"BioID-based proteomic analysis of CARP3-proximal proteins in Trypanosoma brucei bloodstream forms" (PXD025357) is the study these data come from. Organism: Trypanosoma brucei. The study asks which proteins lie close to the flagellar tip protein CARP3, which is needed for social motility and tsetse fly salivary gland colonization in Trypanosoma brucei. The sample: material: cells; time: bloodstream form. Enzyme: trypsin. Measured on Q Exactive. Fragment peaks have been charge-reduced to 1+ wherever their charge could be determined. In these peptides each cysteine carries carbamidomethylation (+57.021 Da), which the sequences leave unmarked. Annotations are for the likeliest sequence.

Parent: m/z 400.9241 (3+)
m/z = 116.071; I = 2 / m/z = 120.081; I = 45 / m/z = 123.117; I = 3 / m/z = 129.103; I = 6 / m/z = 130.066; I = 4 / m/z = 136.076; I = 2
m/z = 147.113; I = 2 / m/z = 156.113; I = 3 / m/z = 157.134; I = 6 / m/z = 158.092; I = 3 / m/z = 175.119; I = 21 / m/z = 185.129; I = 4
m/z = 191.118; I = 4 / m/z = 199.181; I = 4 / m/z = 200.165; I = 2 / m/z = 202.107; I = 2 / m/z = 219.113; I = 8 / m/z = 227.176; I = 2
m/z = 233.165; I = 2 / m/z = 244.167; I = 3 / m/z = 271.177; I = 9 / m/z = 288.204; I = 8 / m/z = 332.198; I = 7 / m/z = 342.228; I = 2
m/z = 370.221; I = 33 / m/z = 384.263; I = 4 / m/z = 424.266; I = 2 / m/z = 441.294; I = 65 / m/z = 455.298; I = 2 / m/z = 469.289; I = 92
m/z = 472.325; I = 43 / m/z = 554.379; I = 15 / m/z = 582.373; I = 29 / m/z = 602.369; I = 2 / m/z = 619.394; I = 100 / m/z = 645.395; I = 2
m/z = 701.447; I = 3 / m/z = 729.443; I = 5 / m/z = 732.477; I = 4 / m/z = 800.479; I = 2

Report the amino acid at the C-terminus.
Arginine [R].

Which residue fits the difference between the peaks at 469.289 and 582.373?
The gap equals 113.084 and corresponds to leucine or isoleucine (L/I), which has a residue mass of 113.084.

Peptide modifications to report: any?
No modifications to list.

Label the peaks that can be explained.
120.081 -> Imm-F; 157.134 -> int AL-CO; 158.092 -> y1-NH3; 175.119 -> y1; 185.129 -> int AL; 191.118 -> int FA-CO; 199.181 -> int LL-CO; 219.113 -> int FA; 227.176 -> int LL; 271.177 -> y2-NH3; 288.204 -> y2; 332.198 -> int LFA; 342.228 -> a3; 370.221 -> b3; 384.263 -> y3-NH3; 441.294 -> a4; 455.298 -> y4-NH3; 469.289 -> b4; 472.325 -> y4; 554.379 -> a5; 582.373 -> b5; 602.369 -> y5-NH3; 619.394 -> y5; 701.447 -> a6; 729.443 -> b6; 732.477 -> y6; 800.479 -> b7

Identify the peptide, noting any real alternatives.
RVNVLFALLR
Posterior probability: 99%
Other contenders: none

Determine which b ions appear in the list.
b3, b4, b5, b6 and b7.